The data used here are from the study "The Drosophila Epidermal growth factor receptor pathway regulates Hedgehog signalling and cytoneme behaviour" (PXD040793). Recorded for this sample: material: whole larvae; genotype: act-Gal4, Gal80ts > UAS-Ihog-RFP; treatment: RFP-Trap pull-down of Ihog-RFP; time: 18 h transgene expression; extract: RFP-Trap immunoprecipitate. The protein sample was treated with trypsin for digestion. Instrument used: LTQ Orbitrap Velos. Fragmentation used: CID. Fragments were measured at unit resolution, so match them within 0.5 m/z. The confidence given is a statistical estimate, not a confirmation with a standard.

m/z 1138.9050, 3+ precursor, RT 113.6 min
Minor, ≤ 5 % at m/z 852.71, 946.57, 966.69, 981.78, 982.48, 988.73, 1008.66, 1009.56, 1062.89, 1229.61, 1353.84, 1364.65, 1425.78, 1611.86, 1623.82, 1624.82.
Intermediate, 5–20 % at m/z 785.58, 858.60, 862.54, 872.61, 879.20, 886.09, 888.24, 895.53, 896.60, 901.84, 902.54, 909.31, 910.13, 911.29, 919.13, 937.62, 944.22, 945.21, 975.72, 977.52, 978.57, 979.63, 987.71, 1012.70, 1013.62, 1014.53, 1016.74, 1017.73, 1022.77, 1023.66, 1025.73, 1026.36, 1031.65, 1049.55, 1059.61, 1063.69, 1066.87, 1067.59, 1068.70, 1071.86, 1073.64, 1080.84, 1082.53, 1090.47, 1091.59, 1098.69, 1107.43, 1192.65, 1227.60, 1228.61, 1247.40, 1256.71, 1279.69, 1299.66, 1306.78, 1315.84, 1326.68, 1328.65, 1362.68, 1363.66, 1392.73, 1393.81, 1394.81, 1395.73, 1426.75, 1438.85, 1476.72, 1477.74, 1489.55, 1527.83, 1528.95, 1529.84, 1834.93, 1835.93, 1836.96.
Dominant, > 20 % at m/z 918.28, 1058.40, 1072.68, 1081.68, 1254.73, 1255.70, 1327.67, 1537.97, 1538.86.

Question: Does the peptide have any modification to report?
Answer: Yes. Modification entry: carbamidomethylation on C8.

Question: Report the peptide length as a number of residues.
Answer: Peptide length = 33 residues.

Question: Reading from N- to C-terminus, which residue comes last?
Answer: It is arginine (R).

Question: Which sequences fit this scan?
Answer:
  LGVAPTSC[Carbamidomethyl]HGWIIGEHGDSSVPVWSGVNIAGVR (prob. 0.98)

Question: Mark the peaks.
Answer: 785.58 is y8, 858.60 is b16 2+, 872.61 is y9, 910.13 is y18-H2O 2+, 1025.73 is y29 3+, 1031.65 is b20 2+, 1049.55 is y30 3+, 1058.40 is y10, 1080.84 is b21 2+ or b32 3+, 1254.73 is y12, 1255.70 is y12 isotope, 1279.69 is b12, 1315.84 is b25 2+, 1353.84 is y13, 1392.73 is b13, 1438.85 is y27 2+, 1527.83 is y15, 1528.95 is y29-H2O 2+, 1537.97 is y29 2+

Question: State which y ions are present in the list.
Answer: y8, y9, y10, y12, y13, y15, y27, y29 and y30.

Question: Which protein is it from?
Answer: L-lactate dehydrogenase (Ldh, Q95028), residues 178 to 210 (shared; other genes: 1).

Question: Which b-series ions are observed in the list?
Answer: b12, b13, b16, b20 and b25.

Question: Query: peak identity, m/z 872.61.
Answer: The signal at m/z 872.61 is annotated y9: the last 9 residues (SGVNIAGVR), charge 1+.